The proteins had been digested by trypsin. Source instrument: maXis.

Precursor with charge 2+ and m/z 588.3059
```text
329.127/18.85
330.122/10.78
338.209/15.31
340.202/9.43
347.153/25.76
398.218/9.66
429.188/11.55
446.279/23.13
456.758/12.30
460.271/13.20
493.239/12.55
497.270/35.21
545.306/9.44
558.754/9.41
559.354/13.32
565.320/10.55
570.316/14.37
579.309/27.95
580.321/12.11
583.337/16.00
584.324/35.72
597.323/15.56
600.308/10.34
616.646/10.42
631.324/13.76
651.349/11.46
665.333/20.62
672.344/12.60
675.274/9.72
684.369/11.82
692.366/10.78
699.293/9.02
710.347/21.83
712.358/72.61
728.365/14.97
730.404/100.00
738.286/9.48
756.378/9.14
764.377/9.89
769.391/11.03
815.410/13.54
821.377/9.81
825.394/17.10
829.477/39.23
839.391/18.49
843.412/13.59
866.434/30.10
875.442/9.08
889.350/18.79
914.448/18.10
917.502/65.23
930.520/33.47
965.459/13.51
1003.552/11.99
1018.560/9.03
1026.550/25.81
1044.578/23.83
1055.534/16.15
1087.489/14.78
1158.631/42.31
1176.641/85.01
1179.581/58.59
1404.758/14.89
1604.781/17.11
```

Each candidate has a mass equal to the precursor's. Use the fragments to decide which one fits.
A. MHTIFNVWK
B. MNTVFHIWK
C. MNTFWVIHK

(B)
Matched b and y ions: 2 for A, 7 for B and 3 for C.

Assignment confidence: very high, 99%
Peaks accounted for:
* 329.127 = b3-H2O
* 398.218 = internal-FHI
* 429.188 = b4-NH3
* 446.279 = y3
* 456.758 = y7-H2O++
* 579.309 = parent-H2O++
* 583.337 = y4
* 730.404 = y5
* 829.477 = y6
* 843.412 = b7
* 930.520 = y7
* 1026.550 = y8-H2O
* 1044.578 = y8